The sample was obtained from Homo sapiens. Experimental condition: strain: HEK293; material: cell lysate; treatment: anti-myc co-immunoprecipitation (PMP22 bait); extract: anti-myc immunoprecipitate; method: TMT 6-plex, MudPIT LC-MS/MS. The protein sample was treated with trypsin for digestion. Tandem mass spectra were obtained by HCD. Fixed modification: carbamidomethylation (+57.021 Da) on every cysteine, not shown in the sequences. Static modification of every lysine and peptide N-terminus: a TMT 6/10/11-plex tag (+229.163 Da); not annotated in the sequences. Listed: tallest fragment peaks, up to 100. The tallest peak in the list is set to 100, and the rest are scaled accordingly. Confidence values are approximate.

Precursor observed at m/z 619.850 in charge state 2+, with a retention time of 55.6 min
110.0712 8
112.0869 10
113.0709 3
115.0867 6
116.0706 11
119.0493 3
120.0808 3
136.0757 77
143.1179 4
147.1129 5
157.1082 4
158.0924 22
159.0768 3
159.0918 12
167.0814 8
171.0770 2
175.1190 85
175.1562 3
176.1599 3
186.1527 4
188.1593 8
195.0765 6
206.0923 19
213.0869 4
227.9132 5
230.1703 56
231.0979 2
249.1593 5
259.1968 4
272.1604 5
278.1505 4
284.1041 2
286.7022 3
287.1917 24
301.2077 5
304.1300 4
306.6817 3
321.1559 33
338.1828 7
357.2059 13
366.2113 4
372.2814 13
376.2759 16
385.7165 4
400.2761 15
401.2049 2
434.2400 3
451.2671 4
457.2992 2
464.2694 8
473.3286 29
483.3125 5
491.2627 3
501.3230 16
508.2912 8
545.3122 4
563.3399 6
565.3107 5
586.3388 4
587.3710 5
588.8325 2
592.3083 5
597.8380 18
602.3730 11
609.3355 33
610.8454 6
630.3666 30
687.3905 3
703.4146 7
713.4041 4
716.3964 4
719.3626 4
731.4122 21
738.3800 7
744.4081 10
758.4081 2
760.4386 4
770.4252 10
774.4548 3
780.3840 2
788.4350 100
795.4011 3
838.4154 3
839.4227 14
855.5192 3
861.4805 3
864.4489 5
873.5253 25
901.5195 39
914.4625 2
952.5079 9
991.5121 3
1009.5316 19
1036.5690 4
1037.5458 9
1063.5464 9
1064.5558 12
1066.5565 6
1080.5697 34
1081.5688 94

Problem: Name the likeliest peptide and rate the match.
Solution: GLTETGLYR (0.99)

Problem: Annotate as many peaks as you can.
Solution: immonium R-NH3 112.0869, immonium Y 136.0757, y1-H2O 157.1082, y1-NH3 158.0924, int(TG) 159.0768, y1 175.1190, int(TE-H2O) 213.0869, tag ion 230.1703, int(TE) 231.0979, a1 259.1968, int(TGL) 272.1604, b1 287.1917, y2-NH3 321.1559, y2 338.1828, a2 372.2814, b2 400.2761, int(ETGL) 401.2049, y3-NH3 434.2400, y3 451.2671, a3 473.3286, b3-H2O 483.3125, y4-NH3 491.2627, b3 501.3230, y4 508.2912, y5-NH3 592.3083, a4 602.3730, y5 609.3355, p-H2O²⁺ 610.8454, b4 630.3666, a5 703.4146, b5-H2O 713.4041, b5 731.4122, y6 738.3800, a6 760.4386, b6-H2O 770.4252, b6 788.4350, y7 839.4227, a7 873.5253, b7 901.5195, y8 952.5079

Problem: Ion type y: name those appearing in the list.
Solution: y1, y2, y3, y4, y5, y6, y7 and y8.

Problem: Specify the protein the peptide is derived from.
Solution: Rac GTPase-activating protein 1 (RACGAP1, Q9H0H5), residues 377 to 385.

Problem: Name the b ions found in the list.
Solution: b1, b2, b3, b4, b5, b6 and b7.